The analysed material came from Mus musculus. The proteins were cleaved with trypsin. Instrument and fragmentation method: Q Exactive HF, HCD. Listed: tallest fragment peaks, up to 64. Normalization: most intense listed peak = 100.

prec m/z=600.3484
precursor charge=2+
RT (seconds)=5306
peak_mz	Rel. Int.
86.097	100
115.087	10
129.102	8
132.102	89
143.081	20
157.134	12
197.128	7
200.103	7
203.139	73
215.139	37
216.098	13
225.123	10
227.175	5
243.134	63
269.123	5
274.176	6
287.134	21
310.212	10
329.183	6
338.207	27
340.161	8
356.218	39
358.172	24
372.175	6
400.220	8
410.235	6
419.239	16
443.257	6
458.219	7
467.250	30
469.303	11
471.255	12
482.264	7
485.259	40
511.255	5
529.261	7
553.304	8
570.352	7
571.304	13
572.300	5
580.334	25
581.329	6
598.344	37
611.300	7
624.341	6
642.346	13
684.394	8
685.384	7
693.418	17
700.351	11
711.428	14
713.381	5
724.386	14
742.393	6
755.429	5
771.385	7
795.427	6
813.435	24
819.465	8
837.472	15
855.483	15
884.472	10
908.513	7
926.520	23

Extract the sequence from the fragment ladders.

The precursor ion at m/z 600.3484 carries charge 2+, so its neutral mass is 1198.682 Da.

Reading the y ions from the C-terminus, with water plus a proton (19.018) as the start:
y1 132.102: +113.084 = L/I
y2 203.139: +71.037 = A
y3 274.176: +71.037 = A
The whole peptide (MH+) lies 925.51 above the last y ion, matching residues left unassigned

b-ion series, N-terminus onward, starting at 1.007 (a proton):
b2 243.134: +242.127 = a gap that may be E + L/I, or K + N (this step gives no order)
b3 356.218: +113.084 = L/I
b4 485.259: +129.041 = E
b5 598.344: +113.085 = L/I
b6 711.428: +113.084 = L/I
b8 855.483: +144.055 = a gap that may be G + S (this step gives no order)
b9 926.520: +71.037 = A
MH+ - H2O - last b ion: 255.16 = a gap that may be R + V (this step gives no order)

Result: [242.127]LELL[144.055]AAAL, incomplete where a mass is shown. Mass does not tell L from I, so L stands for either.

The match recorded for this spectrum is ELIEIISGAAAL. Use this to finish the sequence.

EL accounts for the 242.127 gap (calc. 242.127).
SG accounts for the 144.055 gap (calc. 144.053).
Its calculated mass is 1198.681 Da, and the precursor gives 1198.682.

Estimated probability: 99%
Explained peaks: 86.097 = immonium L/I, 115.087 = internal AA-CO, 132.102 = y1, 143.081 = internal AA, 200.103 = internal GAA, 203.139 = y2, 215.139 = a2, 216.098 = internal SGA, 225.123 = b2-H2O, 227.175 = internal LI, 243.134 = b2, 274.176 = y3, 287.134 = internal SGAA, 329.183 = internal ISGA, 338.207 = b3-H2O, 356.218 = b3, 467.250 = b4-H2O, 469.303 = internal LIEI, 471.255 = y6-H2O, 485.259 = b4, 570.352 = a5, 580.334 = b5-H2O, 598.344 = b5, 693.418 = b6-H2O, 711.428 = b6, 837.472 = b8-H2O, 855.483 = b8, 908.513 = b9-H2O, 926.520 = b9